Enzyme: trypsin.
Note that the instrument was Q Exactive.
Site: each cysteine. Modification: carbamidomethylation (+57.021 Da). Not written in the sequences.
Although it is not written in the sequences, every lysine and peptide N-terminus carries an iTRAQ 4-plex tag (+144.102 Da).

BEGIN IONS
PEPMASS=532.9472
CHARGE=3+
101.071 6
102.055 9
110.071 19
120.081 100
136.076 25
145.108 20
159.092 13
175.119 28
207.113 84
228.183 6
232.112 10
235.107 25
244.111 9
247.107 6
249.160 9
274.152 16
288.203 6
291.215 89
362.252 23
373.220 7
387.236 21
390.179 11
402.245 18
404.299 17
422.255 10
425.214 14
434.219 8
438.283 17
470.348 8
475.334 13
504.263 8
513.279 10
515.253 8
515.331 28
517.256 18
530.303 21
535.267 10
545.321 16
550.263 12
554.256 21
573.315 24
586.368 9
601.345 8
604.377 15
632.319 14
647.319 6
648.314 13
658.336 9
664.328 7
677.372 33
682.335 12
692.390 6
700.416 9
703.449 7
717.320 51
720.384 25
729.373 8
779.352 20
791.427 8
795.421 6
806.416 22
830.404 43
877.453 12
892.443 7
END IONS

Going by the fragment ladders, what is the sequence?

The neutral mass calculated from the precursor m/z 532.9472 and charge 3+ is 1595.820 Da.

The y series is read from the C-terminus and starts from water plus a proton (19.018):
y1 175.119: +156.101 = R
y2 288.203: +113.084 = L/I
y3 402.245: +114.042 = N
y4 530.303: +128.058 = Q
y5 677.372: +147.069 = F
y6 806.416: +129.044 = E
y7 877.453: +71.037 = A
From the last y ion to the whole peptide (MH+): 719.37 = a gap that this step does not resolve

b ladder, starting at 1.007 for a proton, read from the N-terminus:
b1 274.152: +273.145 = E with the terminal +144.10
b2 387.236: +113.084 = L/I
b3 573.315: +186.079 = W
b4 720.384: +147.069 = F
b5 791.427: +71.043 = A

It matches ELWFAEFQNLR, which is 1595.822 Da by calculation. The ladders do not distinguish L from I.

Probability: 99%
Matched peaks: y1 +R (175.119); y2 +L (288.203); y3 +N (402.245); y4 +Q (530.303); y5 +F (677.372); y6 +E (806.416); y7 +A (877.453); b1 +E (274.152); b2 +L (387.236); b3 +W (573.315); b4 +F (720.384); b5 +A (791.427); y4-NH3 (513.279); a3 (545.321); a4 (692.390); int. FQN (390.179); imm Q (101.071); imm E (102.055); imm F (120.081); imm W (159.092); whole tag (145.108)